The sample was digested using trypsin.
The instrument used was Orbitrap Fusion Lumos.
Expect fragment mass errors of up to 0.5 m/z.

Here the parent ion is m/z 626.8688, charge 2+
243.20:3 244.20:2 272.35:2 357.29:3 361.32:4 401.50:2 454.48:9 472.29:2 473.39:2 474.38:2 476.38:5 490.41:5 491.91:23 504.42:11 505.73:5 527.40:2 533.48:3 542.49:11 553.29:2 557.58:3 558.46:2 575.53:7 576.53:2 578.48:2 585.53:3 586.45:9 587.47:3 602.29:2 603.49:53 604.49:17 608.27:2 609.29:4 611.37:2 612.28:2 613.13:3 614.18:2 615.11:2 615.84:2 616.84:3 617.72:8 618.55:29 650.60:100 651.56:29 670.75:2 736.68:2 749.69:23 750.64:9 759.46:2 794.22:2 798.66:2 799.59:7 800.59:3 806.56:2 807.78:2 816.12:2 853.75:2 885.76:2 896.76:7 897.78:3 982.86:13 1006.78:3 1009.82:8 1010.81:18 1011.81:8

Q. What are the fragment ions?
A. 243.20 (b2), 454.48 (y4), 476.38 (a4), 504.42 (b4), 575.53 (a5), 585.53 (b5-H2O), 586.45 (b5-NH3), 587.47 (b5-NH3 M+1), 603.49 (b5), 604.49 (b5 M+1), 650.60 (y6), 651.56 (y6 M+1), 749.69 (y7), 750.64 (y7 M+1), 799.59 (b7), 800.59 (b7 M+1), 1009.82 (b9), 1010.81 (y9), 1011.81 (y9 M+1)

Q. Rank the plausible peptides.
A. IENFVPVPLPK, 99%